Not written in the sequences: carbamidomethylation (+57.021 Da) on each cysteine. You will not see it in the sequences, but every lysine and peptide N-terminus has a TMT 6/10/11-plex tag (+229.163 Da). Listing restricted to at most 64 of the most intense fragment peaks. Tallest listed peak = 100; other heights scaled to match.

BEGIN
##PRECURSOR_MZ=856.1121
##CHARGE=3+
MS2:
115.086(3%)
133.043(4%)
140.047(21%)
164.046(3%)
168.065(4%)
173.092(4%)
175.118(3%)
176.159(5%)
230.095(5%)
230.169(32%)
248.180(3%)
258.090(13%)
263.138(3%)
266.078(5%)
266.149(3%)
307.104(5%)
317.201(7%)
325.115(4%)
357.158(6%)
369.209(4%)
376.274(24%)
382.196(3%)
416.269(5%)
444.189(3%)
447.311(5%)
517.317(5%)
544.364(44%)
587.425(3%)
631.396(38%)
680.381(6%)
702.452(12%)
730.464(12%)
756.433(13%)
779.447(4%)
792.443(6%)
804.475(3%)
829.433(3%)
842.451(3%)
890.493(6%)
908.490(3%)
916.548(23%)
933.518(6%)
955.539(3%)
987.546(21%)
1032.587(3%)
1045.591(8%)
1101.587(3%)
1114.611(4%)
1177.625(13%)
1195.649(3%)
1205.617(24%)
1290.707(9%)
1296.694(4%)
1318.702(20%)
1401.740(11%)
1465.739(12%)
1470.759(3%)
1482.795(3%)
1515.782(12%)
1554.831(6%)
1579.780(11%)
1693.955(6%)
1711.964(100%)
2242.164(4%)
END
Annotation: y1+ 376.274 | y2+ 447.311 | y3+ 544.364 | y4+ 631.396 | y5+ 730.464 | y6+ 890.493 | y7+ 987.546 | y8+ 1101.587 | b1+ 587.425 | b2+ 702.452 | b4+ 916.548 | b5+ 1045.591 | b6+ 1205.617 | b7+ 1318.702 | b8+ 1465.739 | b9+ 1579.780 | b8-CH4SO+ 1401.740 | b9-CH4SO+ 1515.782 | a6+ 1177.625 | a7+ 1290.707 | internal-PC-CO 230.095 | internal-PC 258.090 | internal-PCV 357.158 | internal-PCVS 444.189 | immonium C(cam) 133.043 | whole tag 230.169
Leading candidate: KDVDECLM(ox)NPCVSPAK
Match probability: 99%
Modified residues: oxidation on M8; Formula: C100[13C]12H187N24[15N]3O34S3; Share of listed intensity explained: 58%; Cleavages seen: 14 of 15; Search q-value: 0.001; Source protein: Uncharacterized protein (NEMVEDRAFT_v1g212, A7SBZ1); Location: 39-54; Neutral mass: 2565.314 Da; Order not fixed by the main ion series: V3-D4

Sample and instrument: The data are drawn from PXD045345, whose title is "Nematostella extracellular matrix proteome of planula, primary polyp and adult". organism=Nematostella vectensis. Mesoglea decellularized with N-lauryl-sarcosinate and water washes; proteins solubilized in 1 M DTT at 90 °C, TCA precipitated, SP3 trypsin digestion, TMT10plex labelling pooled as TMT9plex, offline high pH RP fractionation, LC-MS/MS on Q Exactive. The sample: material: decellularized mesoglea (extracellular matrix). The protease used was trypsin. Instrument: Q Exactive.